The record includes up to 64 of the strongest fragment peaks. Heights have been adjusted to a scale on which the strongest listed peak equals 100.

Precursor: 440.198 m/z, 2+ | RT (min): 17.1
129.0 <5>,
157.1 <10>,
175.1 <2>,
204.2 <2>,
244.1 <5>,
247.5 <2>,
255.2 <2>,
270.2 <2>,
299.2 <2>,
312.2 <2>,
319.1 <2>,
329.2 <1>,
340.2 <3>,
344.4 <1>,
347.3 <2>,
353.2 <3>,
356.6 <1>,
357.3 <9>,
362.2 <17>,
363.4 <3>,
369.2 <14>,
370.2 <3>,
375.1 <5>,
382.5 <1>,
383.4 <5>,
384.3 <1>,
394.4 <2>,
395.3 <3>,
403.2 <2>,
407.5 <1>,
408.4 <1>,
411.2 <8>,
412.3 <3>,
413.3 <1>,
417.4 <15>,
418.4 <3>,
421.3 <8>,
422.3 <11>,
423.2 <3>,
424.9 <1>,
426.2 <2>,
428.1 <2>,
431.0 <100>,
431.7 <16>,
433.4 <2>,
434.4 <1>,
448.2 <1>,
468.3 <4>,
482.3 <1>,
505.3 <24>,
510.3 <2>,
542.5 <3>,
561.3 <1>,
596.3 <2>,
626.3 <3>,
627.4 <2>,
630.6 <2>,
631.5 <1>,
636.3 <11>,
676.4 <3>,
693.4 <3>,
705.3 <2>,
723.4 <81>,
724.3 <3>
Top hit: GVSMGEDGK
Confidence: 0.99
Next best: none in contention
Monoisotopic mass: 878.3804 Da | Source protein: 4-hydroxybutyrate CoA transferase (cat2, Q185L2) | Taxon: Clostridioides difficile | Neutral mass: 878.381 Da
Peak labels: 157.1: b2; 244.1: b3; 357.3: b4-H2O; 362.2: y7^2; 375.1: b4; 431.0: parent-H2O^2; 505.3: y5; 636.3: y6; 676.4: b7; 723.4: y7; 724.3: y7 M+1

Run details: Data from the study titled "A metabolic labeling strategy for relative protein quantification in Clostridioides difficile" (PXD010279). In terms of species, the sample is from Clostridioides difficile 630. The study establishes 15N metabolic labeling for relative protein quantification in Clostridioides difficile 630Δerm. Cytosolic proteomes of cells grown in complex medium (BHI) and two minimal media (CDMM, CDCM), harvested in late exponential and early stationary phase in biological triplicates, were spiked with a 15N-labelled heavy standard and compared with label-free quantification (NSAF, LFQ). The sample: strain: 630Δerm; material: cells; extract: cytosolic protein fraction; medium: brain heart infusion (BHI) complex medium; time: late exponential phase; internal standard: 15N-labelled cells grown on 15N-CDCM. The proteins underwent trypsin digestion. How were the spectra acquired? On LTQ Orbitrap Velos, using CID. Fragment m/z values are accurate only to about 0.5.